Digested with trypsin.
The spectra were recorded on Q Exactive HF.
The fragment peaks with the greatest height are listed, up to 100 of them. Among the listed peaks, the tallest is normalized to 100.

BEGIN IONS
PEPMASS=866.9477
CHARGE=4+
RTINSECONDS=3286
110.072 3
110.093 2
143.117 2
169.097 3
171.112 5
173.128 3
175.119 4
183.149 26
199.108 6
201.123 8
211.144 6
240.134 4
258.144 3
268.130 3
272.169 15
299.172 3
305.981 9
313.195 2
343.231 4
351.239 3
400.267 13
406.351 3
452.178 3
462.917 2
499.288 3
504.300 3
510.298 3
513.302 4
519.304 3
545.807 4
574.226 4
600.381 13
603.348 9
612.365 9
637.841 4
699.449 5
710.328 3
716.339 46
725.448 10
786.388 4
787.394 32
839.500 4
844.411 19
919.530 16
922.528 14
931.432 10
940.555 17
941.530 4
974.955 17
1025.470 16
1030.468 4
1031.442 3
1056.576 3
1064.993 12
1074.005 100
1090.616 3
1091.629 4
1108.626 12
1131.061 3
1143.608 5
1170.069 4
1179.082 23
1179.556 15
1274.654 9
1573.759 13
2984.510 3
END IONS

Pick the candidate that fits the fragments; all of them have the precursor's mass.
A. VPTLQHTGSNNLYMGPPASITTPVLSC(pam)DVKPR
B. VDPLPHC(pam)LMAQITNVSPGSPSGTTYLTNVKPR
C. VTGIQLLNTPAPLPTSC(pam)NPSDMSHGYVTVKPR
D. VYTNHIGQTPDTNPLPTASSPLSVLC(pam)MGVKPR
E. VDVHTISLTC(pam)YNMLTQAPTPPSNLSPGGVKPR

Pick C, VTGIQLLNTPAPLPTSC(pam)NPSDMSHGYVTVKPR. b and y ions matched: 4 for A, 4 for B, 28 for C, 3 for D and 3 for E.

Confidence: probable, 90%
Peak assignments: y1 (175.119); y2 (272.169); y3 (400.267); y5 (600.381); y6 (699.449); y8 (919.530); y9 (1056.576); y10 (1143.608); y11 (1274.654); y11^2+ (637.841); y14 (1573.759); y14^2+ (787.394); y15^2+ (844.411); y16^2+ (931.432); y17^2+ (974.955); y18^2+ (1025.470); y19^2+ (1074.005); y19^3+ (716.339); y21^2+ (1179.082); y21^3+ (786.388); b2 (201.123); b3 (258.144); b5 (499.288); b6 (612.365); b7 (725.448); b8 (839.500); b9 (940.555); b11 (1108.626); y19-H2O^2+ (1064.993); y21-H2O^2+ (1170.069); b3-H2O (240.134); b9-H2O (922.528); b11-H2O (1090.616); b11-NH3 (1091.629); a2 (173.128); internal GI-CO (143.117); internal PA (169.097); internal GI (171.112); internal PL-CO (183.149); internal TP (199.108); internal PL (211.144); internal GIQ (299.172); internal PTSC(pam)N (574.226); Imm-H (110.072)